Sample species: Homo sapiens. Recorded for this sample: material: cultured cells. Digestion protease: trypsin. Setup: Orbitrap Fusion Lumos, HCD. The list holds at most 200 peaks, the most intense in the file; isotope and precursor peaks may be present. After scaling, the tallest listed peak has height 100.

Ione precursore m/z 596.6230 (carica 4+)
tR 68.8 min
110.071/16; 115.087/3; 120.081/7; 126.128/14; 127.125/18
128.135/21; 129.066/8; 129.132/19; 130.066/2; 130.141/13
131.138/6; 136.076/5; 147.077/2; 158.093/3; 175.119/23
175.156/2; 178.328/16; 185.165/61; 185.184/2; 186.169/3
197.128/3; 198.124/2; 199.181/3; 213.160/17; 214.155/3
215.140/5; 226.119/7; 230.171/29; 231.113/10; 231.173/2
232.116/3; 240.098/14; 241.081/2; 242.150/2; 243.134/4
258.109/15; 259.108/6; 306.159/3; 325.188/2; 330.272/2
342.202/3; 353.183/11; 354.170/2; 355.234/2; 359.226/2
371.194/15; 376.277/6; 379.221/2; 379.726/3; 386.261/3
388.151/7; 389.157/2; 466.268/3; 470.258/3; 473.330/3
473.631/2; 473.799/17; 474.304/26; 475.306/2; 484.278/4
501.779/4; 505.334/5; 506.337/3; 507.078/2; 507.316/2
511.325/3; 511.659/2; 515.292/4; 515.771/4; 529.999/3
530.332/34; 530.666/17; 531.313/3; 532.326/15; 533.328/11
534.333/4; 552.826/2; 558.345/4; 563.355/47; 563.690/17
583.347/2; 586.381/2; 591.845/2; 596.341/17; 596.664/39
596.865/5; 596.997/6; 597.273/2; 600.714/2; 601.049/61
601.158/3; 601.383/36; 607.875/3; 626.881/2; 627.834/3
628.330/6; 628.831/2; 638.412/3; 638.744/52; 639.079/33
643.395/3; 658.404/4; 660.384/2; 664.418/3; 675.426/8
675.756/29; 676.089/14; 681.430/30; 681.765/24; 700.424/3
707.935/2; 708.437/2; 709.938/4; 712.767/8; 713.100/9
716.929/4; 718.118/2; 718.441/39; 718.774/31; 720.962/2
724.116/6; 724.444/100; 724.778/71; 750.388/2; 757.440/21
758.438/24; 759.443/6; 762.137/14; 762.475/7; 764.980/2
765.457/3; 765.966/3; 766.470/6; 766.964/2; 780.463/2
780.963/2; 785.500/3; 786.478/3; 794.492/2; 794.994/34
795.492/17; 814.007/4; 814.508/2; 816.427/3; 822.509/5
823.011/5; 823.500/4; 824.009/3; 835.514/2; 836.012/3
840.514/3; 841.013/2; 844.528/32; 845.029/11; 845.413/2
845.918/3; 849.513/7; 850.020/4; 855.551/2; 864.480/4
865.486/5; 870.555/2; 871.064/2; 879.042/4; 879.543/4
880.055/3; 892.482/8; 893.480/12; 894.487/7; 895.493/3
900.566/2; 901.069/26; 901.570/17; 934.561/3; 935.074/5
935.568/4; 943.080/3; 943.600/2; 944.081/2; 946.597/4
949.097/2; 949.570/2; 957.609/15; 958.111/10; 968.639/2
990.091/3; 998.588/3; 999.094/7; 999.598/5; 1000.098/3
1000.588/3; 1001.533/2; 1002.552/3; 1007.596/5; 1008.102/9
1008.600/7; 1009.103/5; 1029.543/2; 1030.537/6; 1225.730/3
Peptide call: VIEQLLVGLK(+229.16)DK(+229.16)DTVVR, 99%
Modified residues: a TMT 6/10/11-plex tag on K10 and a TMT 6/10/11-plex tag on K12
Elemental formula: C102[13C]8H193N25[15N]2O30
Calculated monoisotopic mass: 2382.4616 Da
Precursor error: +0.6 ppm
Protein: Tubulin-specific chaperone D (TBCD, Q9BTW9)
Protein positions: 361-377
Order not shown by the fragments: K12-D13, T14-V16
Peak assignments:
ion	m/z
y1+	175.119
y4+	474.304
y6+	946.597
y6++	473.799
y7++	531.313
y8++	709.938
y8+++	473.631
y9+++	511.325
y10++	794.994
y10+++	530.332
y11++	844.528
y11+++	563.355
y12++	901.069
y12+++	601.049
y13++	957.609
y13+++	638.744
y14+++	681.430
y15+++	724.444
y16+++	762.137
b2+	213.160
b3+	342.202
b4+	470.258
b5+	583.347
y1-NH3+	158.093
y10-NH3++	786.478
y11-NH3++	836.012
y13-NH3++	949.097
a2+	185.165
internal-QL-CO	214.155
internal-IE-CO	215.140
internal-EQ-H2O	240.098
internal-QL	242.150
internal-IE	243.134
internal-EQ	258.109
internal-IEQ-H2O	353.183
internal-QLL	355.234
internal-IEQ	371.194
internal-IEQL	484.278
internal-LK(+229.16)D	586.381
internal-GLK(+229.16)D	643.395
cleaved tag	230.171
reporter	126.128
reporter	127.125
reporter	128.135
reporter	129.132
reporter	130.141
reporter	131.138
a2+ M+1	186.169
cleaved tag M+1	231.173
y4+ M+1	475.306
y9+++ M+1	511.659
y10+++ M+1	530.666
y11+++ M+1	563.690
y12+++ M+1	601.383
y13+++ M+1	639.079
y14+++ M+1	681.765
y15+++ M+1	724.778
y16+++ M+1	762.475
y10++ M+1	795.492
y11++ M+1	845.029
y12++ M+1	901.570
y13++ M+1	958.111